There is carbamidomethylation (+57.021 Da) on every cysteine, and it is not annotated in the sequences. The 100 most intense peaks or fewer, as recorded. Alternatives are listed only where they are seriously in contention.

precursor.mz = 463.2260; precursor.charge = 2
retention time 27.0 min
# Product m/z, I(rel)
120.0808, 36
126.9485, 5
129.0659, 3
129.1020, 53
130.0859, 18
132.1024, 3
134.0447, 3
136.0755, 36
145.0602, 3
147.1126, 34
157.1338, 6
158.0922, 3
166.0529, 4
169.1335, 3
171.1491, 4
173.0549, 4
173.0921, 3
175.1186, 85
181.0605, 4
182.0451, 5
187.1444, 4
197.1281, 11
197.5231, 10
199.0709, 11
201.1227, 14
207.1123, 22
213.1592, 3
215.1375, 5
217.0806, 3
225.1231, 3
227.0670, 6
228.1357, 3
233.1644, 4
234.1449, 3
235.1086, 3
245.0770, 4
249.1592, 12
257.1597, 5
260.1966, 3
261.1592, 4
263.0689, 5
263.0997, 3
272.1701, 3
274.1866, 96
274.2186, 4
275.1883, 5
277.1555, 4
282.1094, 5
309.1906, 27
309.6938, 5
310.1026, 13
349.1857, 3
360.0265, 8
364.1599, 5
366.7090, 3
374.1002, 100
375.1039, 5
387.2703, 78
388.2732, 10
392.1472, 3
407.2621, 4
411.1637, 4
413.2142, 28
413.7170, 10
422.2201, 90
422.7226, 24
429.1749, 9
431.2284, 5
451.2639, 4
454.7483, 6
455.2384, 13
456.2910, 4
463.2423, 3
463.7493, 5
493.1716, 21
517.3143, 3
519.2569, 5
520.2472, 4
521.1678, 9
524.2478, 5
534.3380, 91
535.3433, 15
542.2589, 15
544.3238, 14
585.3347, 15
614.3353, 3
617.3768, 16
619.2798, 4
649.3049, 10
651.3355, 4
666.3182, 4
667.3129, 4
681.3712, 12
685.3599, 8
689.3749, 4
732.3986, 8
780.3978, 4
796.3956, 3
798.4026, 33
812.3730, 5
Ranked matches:
1. EDM[+15.9949]FLVR, probability 99%
PTMs: oxidation on M3
Calculated monoisotopic mass: 924.4375 Da
Error: -0.1 ppm
Share of listed intensity explained: 45%
Bond coverage: 6 of 6
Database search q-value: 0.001
Precursor neutral mass: 924.437 Da
Annotated peaks: y1 at 175.1186, y2 at 274.1866, y3 at 387.2703, y4 at 534.3380, y5 at 681.3712, y6 at 796.3956, b2 at 245.0770, y1-NH3 at 158.0922, y2-NH3 at 257.1597, y4-NH3 at 517.3143, y5-CH4SO at 617.3768, y6-CH4SO at 732.3986, b2-H2O at 227.0670, b3-H2O at 374.1002, b4-H2O at 521.1678, a2 at 217.0806, p-CH4SO(2+) at 431.2284, int. LV at 213.1592, int. FL-CO at 233.1644, int. FL at 261.1592, int. DM[+15.9949] at 263.0689, immonium F at 120.0808, y2 13C at 275.1883, b3-H2O 13C at 375.1039, y3 13C at 388.2732, y4 13C at 535.3433

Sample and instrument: The sample was prepared from Stylophora pistillata. Conditions of this sample: material: whole body tissue; treatment: seawater pCO2 ~940 ppm; time: 62 days; medium: seawater at 28 C; method: Q Exactive HF, label-free. Protein cleavage by trypsin. Fragmentation was done with HCD.